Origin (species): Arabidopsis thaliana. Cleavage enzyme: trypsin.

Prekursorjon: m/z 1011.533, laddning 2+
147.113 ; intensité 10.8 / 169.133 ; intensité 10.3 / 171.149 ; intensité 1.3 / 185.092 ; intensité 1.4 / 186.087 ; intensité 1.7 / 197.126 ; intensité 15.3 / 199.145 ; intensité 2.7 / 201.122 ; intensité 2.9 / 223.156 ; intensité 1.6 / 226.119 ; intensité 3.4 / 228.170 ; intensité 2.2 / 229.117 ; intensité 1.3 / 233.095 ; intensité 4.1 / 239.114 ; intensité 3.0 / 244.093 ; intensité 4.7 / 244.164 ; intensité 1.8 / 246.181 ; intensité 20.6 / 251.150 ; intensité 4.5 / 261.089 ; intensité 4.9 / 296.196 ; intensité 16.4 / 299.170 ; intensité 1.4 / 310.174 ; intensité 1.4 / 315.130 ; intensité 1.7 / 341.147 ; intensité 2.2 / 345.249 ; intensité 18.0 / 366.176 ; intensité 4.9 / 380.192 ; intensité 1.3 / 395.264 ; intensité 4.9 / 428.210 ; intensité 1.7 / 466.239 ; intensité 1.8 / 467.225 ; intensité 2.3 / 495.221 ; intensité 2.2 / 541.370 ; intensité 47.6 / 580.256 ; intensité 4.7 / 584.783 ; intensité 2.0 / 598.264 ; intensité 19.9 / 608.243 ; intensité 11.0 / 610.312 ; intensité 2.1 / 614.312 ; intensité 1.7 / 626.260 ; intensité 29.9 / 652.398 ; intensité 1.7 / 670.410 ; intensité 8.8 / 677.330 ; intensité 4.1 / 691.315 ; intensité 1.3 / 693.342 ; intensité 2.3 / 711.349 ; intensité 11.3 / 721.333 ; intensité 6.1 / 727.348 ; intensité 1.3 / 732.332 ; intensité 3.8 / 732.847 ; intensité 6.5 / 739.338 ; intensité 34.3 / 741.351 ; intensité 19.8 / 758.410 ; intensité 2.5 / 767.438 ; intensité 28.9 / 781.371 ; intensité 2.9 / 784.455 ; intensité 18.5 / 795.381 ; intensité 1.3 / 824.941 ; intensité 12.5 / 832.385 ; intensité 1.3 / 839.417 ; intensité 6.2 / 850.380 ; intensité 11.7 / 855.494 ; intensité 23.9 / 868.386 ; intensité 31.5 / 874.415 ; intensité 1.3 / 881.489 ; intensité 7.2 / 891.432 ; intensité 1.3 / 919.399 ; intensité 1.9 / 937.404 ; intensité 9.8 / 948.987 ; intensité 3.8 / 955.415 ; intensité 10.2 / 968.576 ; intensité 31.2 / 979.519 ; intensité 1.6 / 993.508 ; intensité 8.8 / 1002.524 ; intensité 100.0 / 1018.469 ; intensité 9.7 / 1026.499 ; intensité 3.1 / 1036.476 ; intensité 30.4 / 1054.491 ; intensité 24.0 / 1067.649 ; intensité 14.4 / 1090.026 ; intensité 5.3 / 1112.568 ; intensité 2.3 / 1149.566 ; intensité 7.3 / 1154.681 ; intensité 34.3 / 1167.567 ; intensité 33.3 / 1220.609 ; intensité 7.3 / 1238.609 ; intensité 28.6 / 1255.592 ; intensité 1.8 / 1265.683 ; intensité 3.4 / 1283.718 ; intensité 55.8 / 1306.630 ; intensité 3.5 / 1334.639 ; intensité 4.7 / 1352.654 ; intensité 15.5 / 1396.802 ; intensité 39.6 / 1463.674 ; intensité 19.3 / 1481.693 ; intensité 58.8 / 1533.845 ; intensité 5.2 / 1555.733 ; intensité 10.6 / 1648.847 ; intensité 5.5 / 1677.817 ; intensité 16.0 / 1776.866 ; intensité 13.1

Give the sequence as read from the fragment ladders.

The precursor at m/z 1011.533 with charge 2+ has a neutral mass of 2021.051 Da.

From the C-terminus, the y series, with water plus one proton (19.018) as its origin:
y1 147.113: +128.095 = K
y2 246.181: +99.068 = V
y3 345.249: +99.068 = V
y5 541.370: +196.121 = possibly P + V (order not shown)
y6 670.410: +129.040 = E
y7 784.455: +114.045 = N
y8 855.494: +71.039 = A
y9 968.576: +113.082 = L/I
y10 1067.649: +99.073 = V
y11 1154.681: +87.032 = S
y12 1283.718: +129.037 = E
y13 1396.802: +113.084 = L/I
y14 1533.845: +137.043 = H
From the final y ion to the full peptide (MH+): 488.21 = a gap, not read here

b-ion ladder, read starting at the N-terminus, from a single proton (1.007):
b2 261.089: +260.082 = possibly E + M (order not shown)
b(n) 626.260: +365.171 = a gap, not read here
b(n) 739.338: +113.078 = L/I
b(n) 868.386: +129.048 = E
b(n) 955.415: +87.029 = S
b(n) 1054.491: +99.076 = V
b(n) 1167.567: +113.076 = L/I
b(n) 1238.609: +71.042 = A
b(n) 1352.654: +114.045 = N
b(n) 1481.693: +129.039 = E
b(n) 1677.817: +196.124 = possibly P + V (order not shown)
b(n) 1776.866: +99.049 = V
Remainder from the last b ion to MH+ minus water: 227.18 = possibly K + V (order not shown)

Between the cleavages of b 261.089 and y 1533.845, by the precursor mass: 228.13 = a gap, not read here

Partial sequence: [gap 260.082][gap 228.13]HLESVLANE[gap 196.124]VVK. I and L are not distinguished.

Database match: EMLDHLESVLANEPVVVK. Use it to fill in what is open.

260.082: EM, 260.083 by calculation
228.13: LD, 228.111 by calculation
196.124: PV, 196.121 by calculation
Calculated mass 2021.050 Da; observed 2021.051 Da.

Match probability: 0.99
Assignments: 147.113 (y1), 169.133 (internal PV-CO), 171.149 (internal VV-CO), 186.087 (internal AN), 197.126 (internal PV), 199.145 (internal VV), 201.122 (internal LD-CO), 223.156 (internal HL-CO), 228.170 (y2-H2O), 229.117 (internal LD), 233.095 (a2), 244.093 (internal NE), 246.181 (y2), 251.150 (internal HL), 261.089 (b2), 296.196 (internal PVV), 299.170 (internal LAN), 315.130 (internal ANE), 341.147 (internal NEP), 345.249 (y3), 366.176 (internal LDH), 380.192 (internal HLE), 395.264 (internal PVVV), 428.210 (internal LANE), 467.225 (internal HLES), 495.221 (internal DHLE), 541.370 (y5), 598.264 (a5), 608.243 (b5-H2O), 626.260 (b5), 652.398 (y6-H2O), 670.410 (y6), 711.349 (a6), 721.333 (b6-H2O), 739.338 (b6), 741.351 (b13^2), 767.438 (y14^2), 781.371 (b14-NH3^2), 784.455 (y7), 824.941 (y15^2), 839.417 (b15^2), 850.380 (b7-H2O), 855.494 (y8), 868.386 (b7), 881.489 (y16^2), 937.404 (b8-H2O), 955.415 (b8), 968.576 (y9), 1002.524 (precursor-H2O^2), 1036.476 (b9-H2O), 1054.491 (b9), 1067.649 (y10), 1149.566 (b10-H2O), 1154.681 (y11), 1167.567 (b10), 1220.609 (b11-H2O), 1238.609 (b11), 1283.718 (y12), 1334.639 (b12-H2O), 1352.654 (b12), 1396.802 (y13), 1463.674 (b13-H2O), 1481.693 (b13), 1533.845 (y14), 1677.817 (b15), 1776.866 (b16)